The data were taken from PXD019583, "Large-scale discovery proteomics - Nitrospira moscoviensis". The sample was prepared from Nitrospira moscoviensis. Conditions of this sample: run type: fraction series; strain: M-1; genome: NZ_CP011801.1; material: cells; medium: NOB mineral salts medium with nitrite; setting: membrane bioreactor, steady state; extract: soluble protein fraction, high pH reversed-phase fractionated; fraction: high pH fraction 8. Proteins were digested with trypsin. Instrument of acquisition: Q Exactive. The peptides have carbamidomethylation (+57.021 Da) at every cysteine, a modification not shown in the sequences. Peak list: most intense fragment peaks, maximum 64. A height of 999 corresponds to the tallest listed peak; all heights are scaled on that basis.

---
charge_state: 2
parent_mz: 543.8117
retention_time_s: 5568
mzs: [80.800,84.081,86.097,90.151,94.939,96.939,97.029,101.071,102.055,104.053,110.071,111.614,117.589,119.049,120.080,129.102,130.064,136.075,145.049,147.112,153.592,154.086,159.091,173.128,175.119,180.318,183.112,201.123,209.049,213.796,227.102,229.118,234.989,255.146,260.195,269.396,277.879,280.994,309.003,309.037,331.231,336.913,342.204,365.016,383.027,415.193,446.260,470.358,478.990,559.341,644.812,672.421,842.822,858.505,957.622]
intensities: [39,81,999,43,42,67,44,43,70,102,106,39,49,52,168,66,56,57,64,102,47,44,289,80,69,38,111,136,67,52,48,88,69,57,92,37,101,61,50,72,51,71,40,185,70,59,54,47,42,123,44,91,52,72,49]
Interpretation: LDWLLDALK
Match probability: 99%
Other contenders: n/a
PTMs: none; Molecular formula: C52H83N11O14; Precursor mass error: -3.0 ppm; Source protein: Putative Helicase (NITMOv2_3343, A0A0K2GFK9); Species: Nitrospira moscoviensis; Neutral mass: 1085.609 Da; Stretches of unproven order: L1-D2
Explained peaks:
imm. K-NH3	84.08
imm. L/I	86.10
y(1)-H2O	129.10
y(1)	147.11
imm. W	159.09
a(2)	201.12
b(2)	229.12
y(2)	260.20
y(3)	331.23
b(3)	415.19
y(4)	446.26
y(5)	559.34
y(6)	672.42
y(7)	858.51